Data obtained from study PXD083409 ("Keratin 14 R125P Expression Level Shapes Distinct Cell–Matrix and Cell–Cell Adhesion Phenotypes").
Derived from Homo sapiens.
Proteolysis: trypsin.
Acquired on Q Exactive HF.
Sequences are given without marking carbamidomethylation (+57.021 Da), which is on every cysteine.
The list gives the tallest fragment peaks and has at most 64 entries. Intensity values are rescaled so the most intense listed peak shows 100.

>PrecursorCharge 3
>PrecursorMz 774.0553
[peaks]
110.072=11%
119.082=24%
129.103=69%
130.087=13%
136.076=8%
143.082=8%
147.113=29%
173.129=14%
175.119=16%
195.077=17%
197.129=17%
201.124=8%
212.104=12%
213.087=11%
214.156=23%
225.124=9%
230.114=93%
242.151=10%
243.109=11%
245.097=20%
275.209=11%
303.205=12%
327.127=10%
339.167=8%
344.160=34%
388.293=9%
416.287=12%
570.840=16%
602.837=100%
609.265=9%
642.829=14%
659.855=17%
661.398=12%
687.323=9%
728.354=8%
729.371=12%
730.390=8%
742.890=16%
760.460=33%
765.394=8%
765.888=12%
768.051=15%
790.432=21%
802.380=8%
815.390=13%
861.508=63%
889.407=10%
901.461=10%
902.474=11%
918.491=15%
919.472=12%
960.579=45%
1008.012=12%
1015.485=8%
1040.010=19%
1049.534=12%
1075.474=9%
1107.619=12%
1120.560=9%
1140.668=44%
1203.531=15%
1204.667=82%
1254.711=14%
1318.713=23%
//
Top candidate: QLNQTTGKAEEAMQEASDLKK [90%]
Mass error: +2.8 ppm | Precursor neutral mass: 2319.144 Da | Order not shown by the fragments: Q1-L2, N3-E11, A16-D18
Explained peaks: [(129.103, "y1-18"), (130.087, "y1-17"), (147.113, "y1"), (214.156, "a2"), (225.124, "b2-17"), (242.151, "b2"), (275.209, "y2"), (339.167, "b3-17"), (388.293, "y3"), (661.398, "y6"), (768.051, "p-18^3"), (790.432, "y7"), (901.461, "y8-17"), (918.491, "y8"), (1040.010, "y19^2"), (1049.534, "y9"), (1120.560, "y10")]